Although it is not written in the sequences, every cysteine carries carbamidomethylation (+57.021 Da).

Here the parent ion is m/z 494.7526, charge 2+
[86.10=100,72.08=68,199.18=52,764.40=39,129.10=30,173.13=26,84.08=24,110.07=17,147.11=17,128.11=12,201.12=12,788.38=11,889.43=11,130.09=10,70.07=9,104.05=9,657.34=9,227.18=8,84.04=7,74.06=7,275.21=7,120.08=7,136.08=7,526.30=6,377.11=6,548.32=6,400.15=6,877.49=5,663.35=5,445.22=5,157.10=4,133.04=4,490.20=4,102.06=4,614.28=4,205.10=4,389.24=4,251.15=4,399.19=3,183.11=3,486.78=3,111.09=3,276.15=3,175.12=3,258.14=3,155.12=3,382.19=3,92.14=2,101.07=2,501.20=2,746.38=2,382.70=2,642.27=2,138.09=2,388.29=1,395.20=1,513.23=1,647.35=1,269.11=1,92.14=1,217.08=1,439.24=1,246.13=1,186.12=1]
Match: VTMMHLEK
Assignment confidence: 99%
Modifications: none; Formula: C42H73N11O12S2; Monoisotopic mass: 987.4882 Da; Explained intensity: 64%; Backbone bonds with an ion: 7 of 7; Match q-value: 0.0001; Protein: 6-phosphogluconolactonase (pgl_2, C7GD36); Location: 110-117; Neutral mass: 987.491 Da
Fragment assignments:
[86.10=100 immonium L/I,72.08=68 immonium V,199.18=52 unassigned,764.40=39 unassigned,129.10=30 y1-H2O+,173.13=26 a2+,84.08=24 immonium K-NH3,110.07=17 immonium H,147.11=17 y1+,128.11=12 unassigned,201.12=12 b2+,788.38=11 y6+,889.43=11 y7+,130.09=10 y1-NH3+,70.07=9 unassigned,104.05=9 immonium M,657.34=9 y5+,227.18=8 unassigned,84.04=7 immonium E-H2O,74.06=7 immonium T,275.21=7 unassigned,120.08=7 unassigned,136.08=7 unassigned,526.30=6 y4+,377.11=6 unassigned,548.32=6 unassigned,400.15=6 int(MMH),877.49=5 unassigned,663.35=5 unassigned,445.22=5 y7++,157.10=4 unassigned,133.04=4 unassigned,490.20=4 unassigned,102.06=4 immonium E,614.28=4 unassigned,205.10=4 unassigned,389.24=4 y3+,251.15=4 int(HL),399.19=3 unassigned,183.11=3 b2-H2O+,486.78=3 unassigned,111.09=3 unassigned,276.15=3 y2+,175.12=3 unassigned,258.14=3 y2-H2O+,155.12=3 unassigned,382.19=3 int(MHL),92.14=2 unassigned,101.07=2 unassigned,501.20=2 int(TMMH),746.38=2 unassigned,382.70=2 unassigned,642.27=2 unassigned,138.09=2 unassigned,388.29=1 unassigned,395.20=1 unassigned,513.23=1 int(MMHL),647.35=1 unassigned,269.11=1 int(MH),92.14=1 unassigned,217.08=1 unassigned,439.24=1 unassigned,246.13=1 unassigned,186.12=1 unassigned]

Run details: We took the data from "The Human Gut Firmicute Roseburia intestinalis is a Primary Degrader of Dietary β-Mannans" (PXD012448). The sample is from Roseburia intestinalis L1-82. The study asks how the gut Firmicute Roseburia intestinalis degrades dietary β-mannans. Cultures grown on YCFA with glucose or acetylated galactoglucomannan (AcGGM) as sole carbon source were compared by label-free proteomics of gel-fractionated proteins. Recorded for this sample: strain: L1-82; genome: PRJNA30005; medium: YCFA with 0.5% glucose; time: mid-exponential phase. Proteins were cut into peptides with trypsin. Recorded with HCD fragmentation (instrument: Q Exactive).